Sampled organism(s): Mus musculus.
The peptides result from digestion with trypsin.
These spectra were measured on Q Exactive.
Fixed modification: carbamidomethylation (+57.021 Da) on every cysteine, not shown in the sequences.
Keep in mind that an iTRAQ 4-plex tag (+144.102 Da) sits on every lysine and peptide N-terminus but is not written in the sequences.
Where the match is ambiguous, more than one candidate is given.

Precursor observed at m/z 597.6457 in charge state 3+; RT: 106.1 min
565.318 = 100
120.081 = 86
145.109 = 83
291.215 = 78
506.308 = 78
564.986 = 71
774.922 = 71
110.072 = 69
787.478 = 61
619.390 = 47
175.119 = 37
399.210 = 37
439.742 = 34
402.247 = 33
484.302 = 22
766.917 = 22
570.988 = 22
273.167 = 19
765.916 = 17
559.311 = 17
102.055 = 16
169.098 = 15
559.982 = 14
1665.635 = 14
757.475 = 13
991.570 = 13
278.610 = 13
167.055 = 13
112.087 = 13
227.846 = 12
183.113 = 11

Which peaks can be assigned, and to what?
y1 +K	291.215
y3 +SQ	506.308
y4 +L	619.390
y6 +PA	787.478
y8 +GF	991.570
b1 +Q	273.167
y2-NH3	402.247
b3-H3PO4	399.210
prec-H3PO4 3+	564.986
int(PA)	169.098
R-NH3 immonium	112.087
F immonium	120.081
intact tag	145.109
prec-H3PO4 3+ isotope	565.318

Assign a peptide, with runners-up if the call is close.
QGS[+79.9663]FRGFPALSQK
Certainty: confident, 99%
Other candidates: -

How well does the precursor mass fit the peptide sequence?
With a calculated m/z of 597.6446, the error comes to +1.8 ppm.

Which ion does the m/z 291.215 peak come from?
Identity of m/z 291.215: y1 - the last residue (K), charge 1+.

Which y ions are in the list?
y1, y3, y4, y6 and y8.